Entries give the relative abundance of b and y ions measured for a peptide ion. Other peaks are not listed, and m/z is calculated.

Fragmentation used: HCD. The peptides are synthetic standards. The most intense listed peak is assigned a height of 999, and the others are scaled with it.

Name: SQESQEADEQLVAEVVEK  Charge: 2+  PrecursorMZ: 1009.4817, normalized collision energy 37
147.113 146 y(1)+
216.098 999 b(2)+
276.155 268 y(2)+
345.140 474 b(3)+
375.224 368 y(3)+
432.173 72 b(4)+
474.292 305 y(4)+
560.231 34 b(5)+
603.335 174 y(5)+
674.372 440 y(6)+
689.274 27 b(6)+
773.440 233 y(7)+
886.524 133 y(8)+
1014.583 56 y(9)+
1143.626 62 y(10)+
1258.652 113 y(11)+
1329.690 112 y(12)+
1458.732 53 y(13)+

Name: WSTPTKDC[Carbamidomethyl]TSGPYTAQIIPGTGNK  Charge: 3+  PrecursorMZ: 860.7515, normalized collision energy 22
147.113 8 y(1)+
261.156 6 y(2)+
274.119 38 b(2)+
287.153 10 y(6)++
318.177 34 y(3)+
343.695 3 y(7)++
375.166 33 b(3)+
419.225 11 y(4)+
464.267 34 y(9)++
472.219 7 b(4)+
476.246 28 y(5)+
499.785 12 y(10)++
539.237 3 b(9)++
550.309 21 y(11)++
573.299 999 y(6)+
582.753 4 b(10)++
611.264 9 b(11)++
659.790 16 b(12)++
680.367 101 y(13)++
686.383 371 y(7)+
701.362 14 b(6)+
708.878 46 y(14)++
741.322 52 b(13)++
791.846 100 b(14)++
799.467 216 y(8)+
816.389 12 b(7)+
827.364 74 b(15)++
891.394 210 b(16)++
927.526 180 y(9)+
940.446 10 y(18)++
947.936 193 b(17)++
976.419 10 b(8)+
998.563 125 y(10)+
1004.478 137 b(18)++
1004.494 137 y(19)++
1077.467 21 b(9)+
1099.611 65 y(11)+
1103.544 64 y(21)++
1154.068 30 y(22)++
1164.499 35 b(10)+
1197.584 13 y(23)++
1221.521 53 b(11)+
1262.674 9 y(12)+
1359.727 12 y(13)+
1416.748 6 y(14)+
1481.637 23 b(13)+
1582.684 8 b(14)+
1653.721 16 b(15)+

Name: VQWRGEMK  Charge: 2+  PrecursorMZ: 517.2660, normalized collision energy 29
147.113 519 y(1)+
228.134 277 b(2)+
278.153 658 y(2)+
378.693 64 b(6)++
403.703 21 y(6)++
414.214 12 b(3)+
464.217 65 y(4)+
467.732 395 y(7)++
570.315 38 b(4)+
620.318 75 y(5)+
756.379 999 b(6)+
806.398 846 y(6)+
887.419 464 b(7)+
934.456 228 y(7)+

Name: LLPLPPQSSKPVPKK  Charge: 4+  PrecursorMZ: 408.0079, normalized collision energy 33
147.113 357 y(1)+
227.175 182 b(2)+
275.208 77 y(2)+
284.694 56 y(5)++
324.228 62 b(3)+
348.742 31 y(6)++
365.889 27 y(10)+++
372.261 664 y(3)+
398.240 223 y(11)+++
435.774 74 y(8)++
499.803 31 y(9)++
531.321 43 b(10)++
548.330 462 y(10)++
568.382 253 y(5)+
596.856 999 y(11)++
783.509 33 y(7)+
870.541 90 y(8)+
1095.652 84 y(10)+

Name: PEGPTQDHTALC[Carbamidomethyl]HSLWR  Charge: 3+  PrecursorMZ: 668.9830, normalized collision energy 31
175.119 541 y(1)+
227.103 713 b(2)+
284.124 241 b(3)+
349.690 68 y(5)++
361.198 125 y(2)+
429.706 73 y(6)++
431.688 102 b(8)++
474.282 93 y(3)+
561.314 254 y(4)+
610.283 75 b(6)+
640.819 188 y(10)++
698.373 280 y(5)+
725.310 95 b(7)+
858.404 330 y(6)+
861.412 272 y(14)++
889.923 999 y(15)++
954.445 410 y(16)++
971.488 146 y(7)+
1042.525 215 y(8)+
1143.573 146 y(9)+
1280.632 85 y(10)+

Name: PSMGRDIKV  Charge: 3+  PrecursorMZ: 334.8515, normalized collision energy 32
118.086 757 y(1)+
185.092 400 b(2)+
246.181 640 y(2)+
322.645 999 b(6)++
344.211 47 y(6)++
359.265 100 y(3)+
409.731 63 y(7)++
443.234 433 b(8)++
453.247 111 y(8)++
644.282 570 b(6)+
687.415 915 y(6)+
757.366 79 b(7)+
818.455 125 y(7)+